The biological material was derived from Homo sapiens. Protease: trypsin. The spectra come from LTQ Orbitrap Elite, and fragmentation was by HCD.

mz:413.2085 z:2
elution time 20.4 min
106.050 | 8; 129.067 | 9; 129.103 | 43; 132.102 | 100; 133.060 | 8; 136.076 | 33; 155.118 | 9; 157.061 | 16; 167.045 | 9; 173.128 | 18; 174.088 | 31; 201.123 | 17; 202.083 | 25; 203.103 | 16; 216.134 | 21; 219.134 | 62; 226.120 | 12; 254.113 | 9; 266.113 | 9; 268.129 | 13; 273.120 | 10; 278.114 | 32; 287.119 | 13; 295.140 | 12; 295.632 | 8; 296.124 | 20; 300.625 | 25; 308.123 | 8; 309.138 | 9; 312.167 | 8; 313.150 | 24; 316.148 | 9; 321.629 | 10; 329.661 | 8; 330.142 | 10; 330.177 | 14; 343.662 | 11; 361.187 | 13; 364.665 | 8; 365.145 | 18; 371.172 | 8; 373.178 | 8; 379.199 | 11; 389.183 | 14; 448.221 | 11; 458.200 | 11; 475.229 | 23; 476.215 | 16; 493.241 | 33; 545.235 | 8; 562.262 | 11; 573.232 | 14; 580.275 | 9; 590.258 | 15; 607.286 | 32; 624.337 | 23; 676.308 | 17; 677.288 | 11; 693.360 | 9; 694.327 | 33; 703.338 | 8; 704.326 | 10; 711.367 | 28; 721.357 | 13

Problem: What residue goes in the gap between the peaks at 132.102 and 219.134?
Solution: Here the gap is 87.032, a match for serine (S) with its residue mass of 87.032.

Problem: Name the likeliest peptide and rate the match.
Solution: NSKYNSL (99%)

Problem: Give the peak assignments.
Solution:
y1 132.102
imm. Y 136.076
a2 174.088
y2-H2O 201.123
b2 202.083
internal-SK 216.134
y2 219.134
internal-YN 278.114
b5-H2O^2+ 295.140
b5-NH3^2+ 295.632
b3-H2O 312.167
b3-NH3 313.150
y3-NH3 316.148
b3 330.177
internal-SKY-H2O 361.187
internal-YNS 365.145
internal-SKY 379.199
b4-H2O 475.229
b4-NH3 476.215
b4 493.241
b5-NH3 590.258
b5 607.286
y5 624.337
b6-H2O 676.308
b6-NH3 677.288
y6-H2O 693.360
y6 711.367

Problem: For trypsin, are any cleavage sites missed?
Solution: Yes, 1: after K3.

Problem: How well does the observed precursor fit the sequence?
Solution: m/z calculated: 413.2087. Resulting error: -0.5 ppm.